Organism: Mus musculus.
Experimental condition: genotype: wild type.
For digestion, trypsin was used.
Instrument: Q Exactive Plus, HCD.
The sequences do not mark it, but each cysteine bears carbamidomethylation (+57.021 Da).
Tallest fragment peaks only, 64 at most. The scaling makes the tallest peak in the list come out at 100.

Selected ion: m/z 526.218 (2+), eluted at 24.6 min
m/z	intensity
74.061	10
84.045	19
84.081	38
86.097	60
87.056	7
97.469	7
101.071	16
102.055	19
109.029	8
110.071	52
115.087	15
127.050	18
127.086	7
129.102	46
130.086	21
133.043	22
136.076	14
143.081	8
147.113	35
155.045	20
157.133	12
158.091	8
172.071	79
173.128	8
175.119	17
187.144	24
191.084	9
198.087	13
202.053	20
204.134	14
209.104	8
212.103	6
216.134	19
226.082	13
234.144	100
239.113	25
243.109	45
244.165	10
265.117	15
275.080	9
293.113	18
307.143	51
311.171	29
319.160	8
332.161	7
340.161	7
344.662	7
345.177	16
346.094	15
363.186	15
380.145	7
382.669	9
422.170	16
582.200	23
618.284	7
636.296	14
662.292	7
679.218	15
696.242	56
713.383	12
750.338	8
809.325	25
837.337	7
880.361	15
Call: GNALNCDCK
Confidence in the match: near certain
Chemical formula: C39H66N14O16S2
Calculated monoisotopic mass: 1050.4223 Da
Matched intensity: 46%
Bonds covered: 7 of 8
Protein: Leucine-rich repeat LGI family member 3 (Lgi3, Q8K406)
Protein positions: 169-177
Taxon: Mus musculus
Stretches of unproven order: G1-N2
Interpreted peaks: 172.071 b2, 86.097 L/I immonium, 696.242 y5, 307.143 y2, 129.102 y1-18, 243.109 b3, 84.081 K-17 immonium, 147.113 y1, 809.325 y6, 582.200 y4, 133.043 C(cam) immonium, 130.086 y1-17, 155.045 b2-17, 422.170 y3, 679.218 y5-17, 880.361 y7, 226.082 b3-17, 87.056 N immonium